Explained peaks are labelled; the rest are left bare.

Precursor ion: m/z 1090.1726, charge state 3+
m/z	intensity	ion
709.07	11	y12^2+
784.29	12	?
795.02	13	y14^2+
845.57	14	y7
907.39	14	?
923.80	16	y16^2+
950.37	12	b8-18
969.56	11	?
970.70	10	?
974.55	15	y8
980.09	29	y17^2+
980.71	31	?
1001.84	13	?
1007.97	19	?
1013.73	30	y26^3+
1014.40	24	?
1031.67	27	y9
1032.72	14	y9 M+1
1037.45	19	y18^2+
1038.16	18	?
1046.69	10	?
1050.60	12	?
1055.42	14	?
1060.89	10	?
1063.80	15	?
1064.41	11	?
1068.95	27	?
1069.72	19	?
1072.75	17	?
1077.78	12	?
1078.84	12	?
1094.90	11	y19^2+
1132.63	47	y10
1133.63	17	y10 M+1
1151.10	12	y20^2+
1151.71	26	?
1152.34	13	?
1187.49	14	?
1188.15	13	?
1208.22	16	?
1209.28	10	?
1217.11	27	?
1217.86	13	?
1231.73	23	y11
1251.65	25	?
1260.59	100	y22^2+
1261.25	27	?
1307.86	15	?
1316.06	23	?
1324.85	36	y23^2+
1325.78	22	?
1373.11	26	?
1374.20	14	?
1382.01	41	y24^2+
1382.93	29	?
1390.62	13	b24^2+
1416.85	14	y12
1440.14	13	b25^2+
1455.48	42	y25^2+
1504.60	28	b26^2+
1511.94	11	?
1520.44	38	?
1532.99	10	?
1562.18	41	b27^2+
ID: TEEFNESMINDIKEGDK(+57.02)VTGEVQQVEDK, more likely than not, 70%; else TEEFNESMINDIKEGD(+57.02)KVTGEVQQVEDK, less likely, 10%; else TEEFNESMINDIK(+57.02)EGDKVTGEVQQVEDK, less likely, 5%
Same sequence; the site is what is uncertain.
From protein: Small ribosomal subunit protein bS1 (rpsA, Q99U14)
Organism: Staphylococcus aureus

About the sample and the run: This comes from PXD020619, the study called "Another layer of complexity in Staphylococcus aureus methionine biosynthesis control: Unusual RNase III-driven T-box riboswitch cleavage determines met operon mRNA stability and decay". The sample material stems from Staphylococcus aureus subsp. aureus str. Newman. Recorded for this sample: strain: Newman; material: cells; medium: chemically defined medium without methionine; treatment: methionine addition after methionine deprivation; dose: 10 mM methionine; time: 240 min after methionine addition; method: Orbitrap Elite, label-free. The protein sample was treated with trypsin for digestion. Fragmentation used: CID. Expect fragment mass errors of up to 0.5 m/z.